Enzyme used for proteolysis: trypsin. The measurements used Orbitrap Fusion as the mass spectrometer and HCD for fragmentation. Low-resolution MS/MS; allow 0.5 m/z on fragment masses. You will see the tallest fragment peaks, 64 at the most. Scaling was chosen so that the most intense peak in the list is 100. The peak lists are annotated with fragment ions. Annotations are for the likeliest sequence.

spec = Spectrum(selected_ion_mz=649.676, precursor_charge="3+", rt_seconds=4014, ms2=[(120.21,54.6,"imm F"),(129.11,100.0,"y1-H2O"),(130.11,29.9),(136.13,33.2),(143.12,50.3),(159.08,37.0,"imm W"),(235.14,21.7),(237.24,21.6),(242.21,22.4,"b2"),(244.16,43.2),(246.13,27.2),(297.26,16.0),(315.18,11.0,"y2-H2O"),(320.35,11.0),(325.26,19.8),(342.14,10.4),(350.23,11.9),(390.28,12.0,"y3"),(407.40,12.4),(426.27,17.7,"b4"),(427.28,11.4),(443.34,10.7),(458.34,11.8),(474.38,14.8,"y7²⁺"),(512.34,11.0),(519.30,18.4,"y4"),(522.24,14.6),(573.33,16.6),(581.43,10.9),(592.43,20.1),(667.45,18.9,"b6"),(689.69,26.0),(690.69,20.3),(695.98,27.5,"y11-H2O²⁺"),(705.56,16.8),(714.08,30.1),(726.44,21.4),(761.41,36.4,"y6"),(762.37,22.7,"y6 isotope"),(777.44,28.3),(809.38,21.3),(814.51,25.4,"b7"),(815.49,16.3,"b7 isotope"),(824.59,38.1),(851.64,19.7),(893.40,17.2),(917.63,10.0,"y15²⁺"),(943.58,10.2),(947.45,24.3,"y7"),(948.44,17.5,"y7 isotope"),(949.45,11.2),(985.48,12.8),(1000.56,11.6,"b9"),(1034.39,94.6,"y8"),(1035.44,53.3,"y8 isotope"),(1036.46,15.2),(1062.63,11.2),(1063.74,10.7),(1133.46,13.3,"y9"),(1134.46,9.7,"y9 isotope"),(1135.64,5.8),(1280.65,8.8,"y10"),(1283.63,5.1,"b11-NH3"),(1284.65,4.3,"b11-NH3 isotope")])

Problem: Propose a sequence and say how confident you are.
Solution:
1. LKPSLQFVSWNQEGWK | 99%

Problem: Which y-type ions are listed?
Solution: y3, y4, y6, y7, y8, y9, y10 and y15.